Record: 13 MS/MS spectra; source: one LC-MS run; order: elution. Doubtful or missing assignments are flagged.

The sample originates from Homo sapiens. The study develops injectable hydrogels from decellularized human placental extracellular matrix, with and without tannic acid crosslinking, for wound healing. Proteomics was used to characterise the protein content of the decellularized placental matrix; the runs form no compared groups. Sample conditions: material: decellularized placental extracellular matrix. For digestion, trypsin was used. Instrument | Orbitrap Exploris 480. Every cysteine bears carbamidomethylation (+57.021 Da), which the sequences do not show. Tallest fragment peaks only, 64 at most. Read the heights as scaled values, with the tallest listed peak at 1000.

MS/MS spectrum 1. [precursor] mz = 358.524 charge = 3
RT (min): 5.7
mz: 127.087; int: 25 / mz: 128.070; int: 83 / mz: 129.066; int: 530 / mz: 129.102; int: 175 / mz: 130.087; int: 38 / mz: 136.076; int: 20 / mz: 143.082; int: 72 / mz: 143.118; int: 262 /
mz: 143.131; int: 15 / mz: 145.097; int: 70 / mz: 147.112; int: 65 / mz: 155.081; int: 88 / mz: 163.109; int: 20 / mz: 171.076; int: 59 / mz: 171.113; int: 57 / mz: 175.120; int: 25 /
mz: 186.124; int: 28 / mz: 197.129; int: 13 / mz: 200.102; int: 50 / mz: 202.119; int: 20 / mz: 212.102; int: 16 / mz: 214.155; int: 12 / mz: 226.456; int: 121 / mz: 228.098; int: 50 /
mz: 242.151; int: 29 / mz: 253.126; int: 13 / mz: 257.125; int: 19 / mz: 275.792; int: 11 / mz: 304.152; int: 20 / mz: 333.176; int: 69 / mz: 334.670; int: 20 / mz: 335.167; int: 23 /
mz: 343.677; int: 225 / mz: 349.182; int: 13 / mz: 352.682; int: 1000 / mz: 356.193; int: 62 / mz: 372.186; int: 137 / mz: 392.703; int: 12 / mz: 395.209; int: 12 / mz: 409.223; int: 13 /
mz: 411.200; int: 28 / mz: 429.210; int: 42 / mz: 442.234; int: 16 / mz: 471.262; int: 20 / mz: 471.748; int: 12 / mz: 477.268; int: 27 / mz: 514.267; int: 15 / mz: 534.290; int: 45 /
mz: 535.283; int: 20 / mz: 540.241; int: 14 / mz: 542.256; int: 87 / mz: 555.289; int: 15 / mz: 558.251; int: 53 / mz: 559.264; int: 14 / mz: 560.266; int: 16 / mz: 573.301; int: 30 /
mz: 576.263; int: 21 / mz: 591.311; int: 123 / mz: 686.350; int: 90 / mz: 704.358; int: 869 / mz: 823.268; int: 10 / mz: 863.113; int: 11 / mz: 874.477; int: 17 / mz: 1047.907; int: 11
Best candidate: QQLLSQNDK [20%]; GAINGEVGDLK isolated at M+1 [5%]; other [75%]
What each peak is, assuming the first: 129.102 is y1-18, 130.087 is y1-17, 147.112 is y1, 214.155 is int QL-28, 242.151 is int QL, 257.125 is b2, 343.677 is y6-18^2+, 352.682 is y6^2+, 409.223 is y7^2+, 686.350 is y6-18, 704.358 is y6

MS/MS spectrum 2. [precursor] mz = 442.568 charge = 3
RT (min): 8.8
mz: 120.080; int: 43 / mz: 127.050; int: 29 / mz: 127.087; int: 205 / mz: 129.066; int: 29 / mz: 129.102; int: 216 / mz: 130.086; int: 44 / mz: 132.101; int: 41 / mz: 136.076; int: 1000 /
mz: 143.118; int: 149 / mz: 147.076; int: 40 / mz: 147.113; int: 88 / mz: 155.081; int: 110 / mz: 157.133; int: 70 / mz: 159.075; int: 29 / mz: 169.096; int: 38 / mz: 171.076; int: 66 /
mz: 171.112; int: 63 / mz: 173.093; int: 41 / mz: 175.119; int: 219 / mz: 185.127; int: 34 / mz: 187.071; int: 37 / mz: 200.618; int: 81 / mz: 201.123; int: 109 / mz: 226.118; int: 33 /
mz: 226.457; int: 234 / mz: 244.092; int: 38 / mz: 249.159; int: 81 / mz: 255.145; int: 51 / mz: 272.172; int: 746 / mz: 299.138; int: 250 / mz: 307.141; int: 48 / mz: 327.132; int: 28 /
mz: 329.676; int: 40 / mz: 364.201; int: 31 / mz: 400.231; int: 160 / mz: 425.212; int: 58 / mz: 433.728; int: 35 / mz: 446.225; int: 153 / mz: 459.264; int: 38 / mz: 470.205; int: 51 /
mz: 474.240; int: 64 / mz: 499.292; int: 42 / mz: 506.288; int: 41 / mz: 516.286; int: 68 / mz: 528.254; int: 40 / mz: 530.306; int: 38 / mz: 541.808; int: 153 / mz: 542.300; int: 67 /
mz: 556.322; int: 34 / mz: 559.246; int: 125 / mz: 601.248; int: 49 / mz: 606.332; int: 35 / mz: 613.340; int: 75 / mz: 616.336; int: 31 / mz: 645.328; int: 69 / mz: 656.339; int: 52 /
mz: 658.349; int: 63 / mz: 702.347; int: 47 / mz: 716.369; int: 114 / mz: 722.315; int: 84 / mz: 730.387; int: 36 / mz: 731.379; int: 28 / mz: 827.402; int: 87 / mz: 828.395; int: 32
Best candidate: GGEAQRVEVPAGR [90%]
Chemical formula: C54H92N20O19 | From protein: von Willebrand factor A domain-containing protein 1 (VWA1, Q6PCB0)
What each peak is: 175.119 is y1, 200.618 is y4^2+, 244.092 is b3, 400.231 is y4, 499.292 is y5, 506.288 is y9^2+, 541.808 is y10^2+, 606.332 is y11^2+, 827.402 is b8

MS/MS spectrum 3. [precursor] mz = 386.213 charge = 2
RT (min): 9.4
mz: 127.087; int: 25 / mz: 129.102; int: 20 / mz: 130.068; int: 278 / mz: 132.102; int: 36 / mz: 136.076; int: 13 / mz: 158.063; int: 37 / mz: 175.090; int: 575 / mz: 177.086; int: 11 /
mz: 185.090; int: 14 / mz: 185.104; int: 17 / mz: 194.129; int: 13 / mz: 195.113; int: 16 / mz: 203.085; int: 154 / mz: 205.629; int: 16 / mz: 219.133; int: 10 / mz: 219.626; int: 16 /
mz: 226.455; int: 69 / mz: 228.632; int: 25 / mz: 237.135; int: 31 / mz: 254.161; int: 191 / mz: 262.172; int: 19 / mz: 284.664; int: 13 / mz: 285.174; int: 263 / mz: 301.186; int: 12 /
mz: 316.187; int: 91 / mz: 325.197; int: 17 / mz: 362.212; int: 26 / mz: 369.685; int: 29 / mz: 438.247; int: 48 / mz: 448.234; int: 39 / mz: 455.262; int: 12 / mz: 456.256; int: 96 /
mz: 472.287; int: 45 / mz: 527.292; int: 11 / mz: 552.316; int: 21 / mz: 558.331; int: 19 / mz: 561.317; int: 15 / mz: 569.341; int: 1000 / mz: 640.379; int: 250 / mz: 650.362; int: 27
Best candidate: MLPPGTR [90%]
Chemical formula: C33H58N10O9S | From protein: Isoform 2 of SCO-spondin (SSPOP, A2VEC9-2)
What each peak is: 527.292 is y5, 640.379 is y6

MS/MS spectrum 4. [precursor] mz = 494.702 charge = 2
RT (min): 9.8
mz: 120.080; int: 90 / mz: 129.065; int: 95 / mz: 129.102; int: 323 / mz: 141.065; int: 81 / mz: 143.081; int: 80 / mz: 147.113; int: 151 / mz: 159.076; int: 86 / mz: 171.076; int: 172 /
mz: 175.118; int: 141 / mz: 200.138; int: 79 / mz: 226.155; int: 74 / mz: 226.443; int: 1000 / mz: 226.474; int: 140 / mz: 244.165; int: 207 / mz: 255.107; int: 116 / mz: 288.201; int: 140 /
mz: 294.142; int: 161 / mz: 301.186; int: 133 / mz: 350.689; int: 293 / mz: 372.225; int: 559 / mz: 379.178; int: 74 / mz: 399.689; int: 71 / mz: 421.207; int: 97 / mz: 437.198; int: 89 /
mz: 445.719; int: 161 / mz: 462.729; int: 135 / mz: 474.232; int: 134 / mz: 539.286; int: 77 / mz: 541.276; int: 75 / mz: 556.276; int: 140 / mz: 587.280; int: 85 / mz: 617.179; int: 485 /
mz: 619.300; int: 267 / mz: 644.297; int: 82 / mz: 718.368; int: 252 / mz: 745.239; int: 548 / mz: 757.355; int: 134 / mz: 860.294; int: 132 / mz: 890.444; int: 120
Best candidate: [-17.0265]-QQCGCQPK [85%]; other [15%]
Chemical formula: C38H61N13O14S2 | From protein: Diacylglycerol kinase epsilon (DGKE, P52429)
What each peak is: 129.102 is y1-18, 147.113 is y1, 226.155 is y2-18, 244.165 is y2, 372.225 is y3, 617.179 is b5, 745.239 is b6

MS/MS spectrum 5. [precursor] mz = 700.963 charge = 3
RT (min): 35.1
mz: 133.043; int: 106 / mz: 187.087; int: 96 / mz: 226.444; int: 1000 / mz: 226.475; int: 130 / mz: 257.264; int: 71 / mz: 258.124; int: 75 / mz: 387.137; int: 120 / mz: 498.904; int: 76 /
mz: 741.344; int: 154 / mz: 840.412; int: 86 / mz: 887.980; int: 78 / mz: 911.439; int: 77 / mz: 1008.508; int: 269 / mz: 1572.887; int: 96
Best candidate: AWGTPCEMCPAVNTSEYK [90%]
Chemical formula: C89H133N23O30S3 | From protein: Fibrillin-1 (FBN1, P35555)
What each peak is: 133.043 is C(cam) immonium, 258.124 is b2, 387.137 is int PCE, 741.344 is y6, 840.412 is y7, 911.439 is y8, 1008.508 is y9

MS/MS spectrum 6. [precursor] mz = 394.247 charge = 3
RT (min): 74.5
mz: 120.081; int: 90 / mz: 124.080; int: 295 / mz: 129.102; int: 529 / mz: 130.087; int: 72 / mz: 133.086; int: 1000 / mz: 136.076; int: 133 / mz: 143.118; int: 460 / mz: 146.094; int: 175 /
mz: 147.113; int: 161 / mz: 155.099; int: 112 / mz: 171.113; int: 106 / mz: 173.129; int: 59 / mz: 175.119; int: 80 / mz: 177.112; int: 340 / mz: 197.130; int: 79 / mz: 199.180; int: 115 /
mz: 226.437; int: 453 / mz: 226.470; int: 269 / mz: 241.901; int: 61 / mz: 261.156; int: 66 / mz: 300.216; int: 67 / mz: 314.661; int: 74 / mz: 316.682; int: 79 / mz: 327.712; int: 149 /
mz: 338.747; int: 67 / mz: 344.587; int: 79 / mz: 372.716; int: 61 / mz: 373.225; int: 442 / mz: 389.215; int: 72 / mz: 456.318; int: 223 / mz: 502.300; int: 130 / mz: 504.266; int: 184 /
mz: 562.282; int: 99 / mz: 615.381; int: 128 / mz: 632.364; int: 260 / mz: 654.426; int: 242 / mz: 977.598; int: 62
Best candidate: KKRPKPGGAGGK [90%]
Chemical formula: C51H93N19O13 | From protein: BUD13 homolog (BUD13, Q9BRD0)
What each peak is: 129.102 is b2^2+, 130.087 is y1-17, 147.113 is y1, 261.156 is y3, 389.215 is y5, 977.598 is b10

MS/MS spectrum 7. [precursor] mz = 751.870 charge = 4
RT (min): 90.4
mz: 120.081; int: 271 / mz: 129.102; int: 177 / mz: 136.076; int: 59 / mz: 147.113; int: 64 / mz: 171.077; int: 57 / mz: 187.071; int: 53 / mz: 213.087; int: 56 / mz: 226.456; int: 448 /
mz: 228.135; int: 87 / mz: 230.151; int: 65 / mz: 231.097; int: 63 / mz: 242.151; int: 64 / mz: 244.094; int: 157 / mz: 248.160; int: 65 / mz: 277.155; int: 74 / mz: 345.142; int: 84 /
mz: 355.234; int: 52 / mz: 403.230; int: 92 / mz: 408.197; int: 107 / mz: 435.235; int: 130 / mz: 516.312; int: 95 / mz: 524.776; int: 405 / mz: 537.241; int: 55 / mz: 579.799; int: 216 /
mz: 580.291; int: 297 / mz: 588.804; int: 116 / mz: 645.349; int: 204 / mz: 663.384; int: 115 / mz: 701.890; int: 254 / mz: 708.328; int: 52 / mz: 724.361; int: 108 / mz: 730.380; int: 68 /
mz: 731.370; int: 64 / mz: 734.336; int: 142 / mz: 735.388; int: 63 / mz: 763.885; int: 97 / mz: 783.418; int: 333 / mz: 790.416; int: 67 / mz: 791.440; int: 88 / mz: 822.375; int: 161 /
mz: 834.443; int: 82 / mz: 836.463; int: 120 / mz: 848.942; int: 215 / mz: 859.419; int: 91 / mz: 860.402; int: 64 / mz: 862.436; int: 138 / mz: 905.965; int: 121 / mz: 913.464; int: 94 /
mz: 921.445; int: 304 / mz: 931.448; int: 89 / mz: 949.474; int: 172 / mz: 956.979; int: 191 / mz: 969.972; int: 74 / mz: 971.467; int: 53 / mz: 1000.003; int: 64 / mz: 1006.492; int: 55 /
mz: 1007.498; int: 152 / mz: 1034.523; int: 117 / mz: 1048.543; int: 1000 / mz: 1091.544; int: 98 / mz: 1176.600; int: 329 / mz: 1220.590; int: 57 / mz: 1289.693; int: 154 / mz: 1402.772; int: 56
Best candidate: TKSENGLEFTSSGSANTETTKVTGSLETK [90%]
Chemical formula: C124H206N34O52 | From protein: Non-selective voltage-gated ion channel VDAC1 (VDAC1, P21796)
What each peak is: 120.081 is F immonium, 129.102 is y1-18, 147.113 is y1, 230.151 is b2, 248.160 is y2, 730.380 is b7, 735.388 is y7, 790.416 is y15^2+, 834.443 is y8, 859.419 is b8, 862.436 is y17^2+, 905.965 is y18^2+, 949.474 is y19^2+, 1000.003 is y20^2+, 1006.492 is b9

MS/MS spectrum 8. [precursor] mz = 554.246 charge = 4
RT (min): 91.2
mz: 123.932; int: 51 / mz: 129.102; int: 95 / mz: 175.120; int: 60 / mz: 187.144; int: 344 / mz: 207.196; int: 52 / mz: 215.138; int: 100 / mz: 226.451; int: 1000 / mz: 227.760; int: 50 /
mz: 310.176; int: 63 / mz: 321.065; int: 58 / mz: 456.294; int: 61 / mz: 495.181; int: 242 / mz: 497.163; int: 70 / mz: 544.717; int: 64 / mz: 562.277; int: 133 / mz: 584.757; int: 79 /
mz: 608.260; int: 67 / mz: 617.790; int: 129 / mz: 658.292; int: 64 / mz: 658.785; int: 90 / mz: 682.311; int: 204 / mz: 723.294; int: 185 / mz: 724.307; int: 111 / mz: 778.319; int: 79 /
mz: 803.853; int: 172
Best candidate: GIRDAGGRYCQEQDLCCR [90%]
Chemical formula: C86H140N32O31S3 | From protein: Tubulointerstitial nephritis antigen-like (TINAGL1, Q9GZM7)
What each peak is: 175.120 is y1, 495.181 is y3, 608.260 is y4, 617.790 is b11^2+, 682.311 is b12^2+, 723.294 is y5, 803.853 is b14^2+

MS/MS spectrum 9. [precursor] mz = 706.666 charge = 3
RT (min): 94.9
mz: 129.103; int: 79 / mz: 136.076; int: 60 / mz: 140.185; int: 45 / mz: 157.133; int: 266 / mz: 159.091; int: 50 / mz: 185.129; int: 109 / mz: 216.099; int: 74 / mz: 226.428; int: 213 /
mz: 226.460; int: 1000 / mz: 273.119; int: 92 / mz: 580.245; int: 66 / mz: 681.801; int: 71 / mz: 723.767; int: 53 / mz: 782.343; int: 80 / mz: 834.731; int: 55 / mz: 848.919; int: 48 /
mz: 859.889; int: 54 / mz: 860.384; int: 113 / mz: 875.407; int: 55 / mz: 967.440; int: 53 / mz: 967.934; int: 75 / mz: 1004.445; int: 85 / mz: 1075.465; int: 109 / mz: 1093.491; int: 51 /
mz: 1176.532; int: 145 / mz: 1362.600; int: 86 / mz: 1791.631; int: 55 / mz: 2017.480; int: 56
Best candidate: AISQGVAEWTAECQHQFR [90%]
Chemical formula: C91H136N28O29S | From protein: Protein Wnt-2 (WNT2, P09544)
What each peak is: 157.133 is a2, 159.091 is W immonium, 185.129 is b2, 273.119 is int SQG, 580.245 is y9-17^2+, 681.801 is y10^2+, 859.889 is y14^2+, 875.407 is y6, 967.440 is y16^2+, 967.934 is y16^2+ 13C, 1004.445 is y7, 1075.465 is y8, 1176.532 is y9, 1362.600 is y10

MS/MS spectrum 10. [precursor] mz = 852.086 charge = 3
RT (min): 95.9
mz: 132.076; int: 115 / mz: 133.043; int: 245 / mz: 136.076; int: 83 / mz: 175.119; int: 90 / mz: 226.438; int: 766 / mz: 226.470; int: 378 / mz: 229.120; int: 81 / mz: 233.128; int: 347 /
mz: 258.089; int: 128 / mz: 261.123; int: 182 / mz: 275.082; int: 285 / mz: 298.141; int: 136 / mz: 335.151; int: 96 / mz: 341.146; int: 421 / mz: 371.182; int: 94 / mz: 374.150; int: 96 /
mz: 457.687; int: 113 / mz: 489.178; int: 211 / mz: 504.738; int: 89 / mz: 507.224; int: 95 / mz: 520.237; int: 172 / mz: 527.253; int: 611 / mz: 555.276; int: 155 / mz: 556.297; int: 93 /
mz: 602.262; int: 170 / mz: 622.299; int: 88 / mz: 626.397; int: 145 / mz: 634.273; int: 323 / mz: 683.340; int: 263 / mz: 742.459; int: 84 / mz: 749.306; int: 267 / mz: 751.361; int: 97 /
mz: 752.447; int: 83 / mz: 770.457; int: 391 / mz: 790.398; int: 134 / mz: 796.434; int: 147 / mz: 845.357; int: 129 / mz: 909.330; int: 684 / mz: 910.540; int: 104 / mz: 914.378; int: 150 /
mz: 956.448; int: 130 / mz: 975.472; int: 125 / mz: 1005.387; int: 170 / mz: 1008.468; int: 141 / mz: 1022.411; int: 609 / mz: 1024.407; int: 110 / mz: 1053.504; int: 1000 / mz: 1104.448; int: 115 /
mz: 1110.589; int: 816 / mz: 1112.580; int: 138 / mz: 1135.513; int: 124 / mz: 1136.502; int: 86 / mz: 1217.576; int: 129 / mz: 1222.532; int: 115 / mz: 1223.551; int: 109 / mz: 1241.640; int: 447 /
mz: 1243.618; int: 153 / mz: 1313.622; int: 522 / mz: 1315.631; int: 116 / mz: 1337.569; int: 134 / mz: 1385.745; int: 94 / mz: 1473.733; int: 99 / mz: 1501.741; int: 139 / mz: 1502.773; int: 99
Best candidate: GRIVTVGSPAGDMPYPCLGAYGTSK [90%]
Chemical formula: C111H176N30O35S2 | From protein: 11-beta-hydroxysteroid dehydrogenase type 2 (HSD11B2, P80365)
What each peak is: 133.043 is C(cam) immonium, 136.076 is Y immonium, 341.146 is int PAGD, 527.253 is y10^2+, 555.276 is y5, 626.397 is b6, 683.340 is y7, 742.459 is a8, 752.447 is b8-18, 770.457 is b8, 796.434 is y8, 956.448 is y9, 1053.504 is y10, 1110.589 is b12, 1241.640 is b13, 1313.622 is y12, 1501.741 is b15

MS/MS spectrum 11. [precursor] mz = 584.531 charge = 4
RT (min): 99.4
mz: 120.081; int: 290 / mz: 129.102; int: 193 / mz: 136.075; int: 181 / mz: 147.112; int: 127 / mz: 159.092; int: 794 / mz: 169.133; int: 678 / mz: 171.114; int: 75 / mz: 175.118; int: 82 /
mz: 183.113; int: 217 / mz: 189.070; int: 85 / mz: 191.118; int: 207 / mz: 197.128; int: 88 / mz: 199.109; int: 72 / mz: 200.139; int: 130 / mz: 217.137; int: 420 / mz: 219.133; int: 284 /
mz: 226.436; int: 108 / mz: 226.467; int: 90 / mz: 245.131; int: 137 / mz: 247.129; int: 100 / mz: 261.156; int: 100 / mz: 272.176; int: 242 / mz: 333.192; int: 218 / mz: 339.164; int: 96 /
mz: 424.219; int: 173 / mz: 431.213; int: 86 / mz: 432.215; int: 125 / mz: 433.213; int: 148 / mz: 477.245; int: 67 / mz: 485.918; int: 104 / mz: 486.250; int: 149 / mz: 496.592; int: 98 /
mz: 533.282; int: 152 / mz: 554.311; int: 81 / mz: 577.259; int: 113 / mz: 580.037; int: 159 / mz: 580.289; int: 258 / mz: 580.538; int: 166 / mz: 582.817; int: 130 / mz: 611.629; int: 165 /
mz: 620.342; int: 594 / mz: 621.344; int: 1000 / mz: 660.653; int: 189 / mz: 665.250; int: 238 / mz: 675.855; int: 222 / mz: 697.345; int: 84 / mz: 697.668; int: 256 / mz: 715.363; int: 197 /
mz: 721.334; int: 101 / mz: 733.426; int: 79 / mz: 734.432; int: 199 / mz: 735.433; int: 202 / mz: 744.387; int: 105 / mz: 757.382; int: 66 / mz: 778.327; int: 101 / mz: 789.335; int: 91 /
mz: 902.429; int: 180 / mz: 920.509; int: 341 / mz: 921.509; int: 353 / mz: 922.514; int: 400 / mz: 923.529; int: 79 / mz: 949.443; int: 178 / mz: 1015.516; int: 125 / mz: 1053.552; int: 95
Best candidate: HCFYGLQPDSEYKISVYTK [60%]; other [40%]
What each peak is: 120.081 is F immonium, 129.102 is y1-18, 136.075 is Y immonium, 147.112 is y1, 477.245 is y12^3+, 665.250 is b5, 715.363 is y12^2+, 778.327 is b6

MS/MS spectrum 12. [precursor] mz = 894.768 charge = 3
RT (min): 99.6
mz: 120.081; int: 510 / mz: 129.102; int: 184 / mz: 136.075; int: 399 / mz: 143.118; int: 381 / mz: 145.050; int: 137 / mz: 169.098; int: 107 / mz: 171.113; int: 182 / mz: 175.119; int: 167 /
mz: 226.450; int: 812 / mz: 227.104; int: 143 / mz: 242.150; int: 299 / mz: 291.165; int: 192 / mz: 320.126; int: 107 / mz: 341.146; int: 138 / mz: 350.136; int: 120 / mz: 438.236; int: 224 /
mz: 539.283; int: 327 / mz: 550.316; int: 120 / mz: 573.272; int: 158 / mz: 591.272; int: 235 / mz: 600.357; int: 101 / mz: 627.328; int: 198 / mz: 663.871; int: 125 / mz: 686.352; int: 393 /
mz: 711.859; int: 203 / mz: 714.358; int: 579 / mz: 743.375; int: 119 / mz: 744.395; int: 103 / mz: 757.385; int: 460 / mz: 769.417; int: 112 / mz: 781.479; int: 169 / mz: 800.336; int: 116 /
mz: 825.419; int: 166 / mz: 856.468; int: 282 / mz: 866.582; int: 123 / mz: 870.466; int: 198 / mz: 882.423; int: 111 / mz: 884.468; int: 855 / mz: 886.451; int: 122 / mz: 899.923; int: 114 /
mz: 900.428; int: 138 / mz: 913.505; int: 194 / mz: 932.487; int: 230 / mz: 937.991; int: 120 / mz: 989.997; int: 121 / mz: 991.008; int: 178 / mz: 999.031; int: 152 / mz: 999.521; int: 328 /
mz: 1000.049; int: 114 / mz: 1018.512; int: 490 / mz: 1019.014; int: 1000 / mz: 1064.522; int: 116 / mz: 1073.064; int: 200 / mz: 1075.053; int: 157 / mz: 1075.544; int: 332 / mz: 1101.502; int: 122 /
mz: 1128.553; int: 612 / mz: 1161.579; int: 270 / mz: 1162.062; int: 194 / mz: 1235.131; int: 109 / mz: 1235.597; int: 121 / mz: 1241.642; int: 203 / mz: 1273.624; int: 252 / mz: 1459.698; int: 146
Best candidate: AVSCGKPAIPENGCIEELAFTFGSK [90%]
Chemical formula: C117H184N30O38S2 | From protein: Sushi, von Willebrand factor type A, EGF and pentraxin domain-containing protein 1 (SVEP1, Q4LDE5)
What each peak is: 120.081 is F immonium, 129.102 is y1-18, 143.118 is a2, 171.113 is b2, 291.165 is y3, 341.146 is int PEN, 438.236 is y4, 539.283 is y5, 686.352 is y6, 757.385 is y7, 856.468 is a9, 870.466 is y8, 884.468 is b9, 899.923 is y16^2+, 900.428 is y16^2+ 13C, 999.521 is y9, 1128.553 is y10, 1241.642 is y11

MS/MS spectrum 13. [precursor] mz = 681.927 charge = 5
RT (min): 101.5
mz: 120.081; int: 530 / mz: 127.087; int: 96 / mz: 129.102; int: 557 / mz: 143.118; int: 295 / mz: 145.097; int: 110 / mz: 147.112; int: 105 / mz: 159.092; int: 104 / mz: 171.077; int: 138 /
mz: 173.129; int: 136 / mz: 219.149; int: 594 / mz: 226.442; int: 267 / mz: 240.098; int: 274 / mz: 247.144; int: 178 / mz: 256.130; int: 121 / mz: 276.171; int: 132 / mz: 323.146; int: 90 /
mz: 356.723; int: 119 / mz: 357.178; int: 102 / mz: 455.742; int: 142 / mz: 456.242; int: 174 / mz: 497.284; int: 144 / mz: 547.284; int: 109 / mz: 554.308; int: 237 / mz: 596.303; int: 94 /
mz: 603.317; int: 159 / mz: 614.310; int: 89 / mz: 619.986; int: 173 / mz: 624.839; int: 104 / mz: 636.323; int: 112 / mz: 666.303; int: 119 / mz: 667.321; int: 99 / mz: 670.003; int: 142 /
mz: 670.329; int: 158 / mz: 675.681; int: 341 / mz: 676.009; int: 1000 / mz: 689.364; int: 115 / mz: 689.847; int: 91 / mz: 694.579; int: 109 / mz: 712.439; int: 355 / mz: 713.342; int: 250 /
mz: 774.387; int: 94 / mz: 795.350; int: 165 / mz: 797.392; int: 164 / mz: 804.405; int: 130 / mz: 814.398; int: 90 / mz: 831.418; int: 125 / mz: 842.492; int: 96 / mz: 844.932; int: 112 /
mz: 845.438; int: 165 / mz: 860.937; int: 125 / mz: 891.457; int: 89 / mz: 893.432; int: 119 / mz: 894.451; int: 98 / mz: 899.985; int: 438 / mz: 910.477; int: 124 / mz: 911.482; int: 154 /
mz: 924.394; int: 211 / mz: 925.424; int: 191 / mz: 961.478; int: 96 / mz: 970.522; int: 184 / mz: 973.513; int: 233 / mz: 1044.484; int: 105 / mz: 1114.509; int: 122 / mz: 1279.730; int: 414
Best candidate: ATTVTGTPCQDWAAQEPHRHSIFTPETNPR [60%]; other [40%]
What each peak is: 120.081 is F immonium, 145.097 is a2, 159.092 is W immonium, 256.130 is b3-18, 357.178 is y6^2+, 456.242 is b5-18, 614.310 is b7-18, 713.342 is y6, 797.392 is y7-17, 814.398 is y7, 844.932 is y14^2+, 845.438 is y14^2+ 13C, 925.424 is y23^3+, 961.478 is y8, 1114.509 is b20-17^2+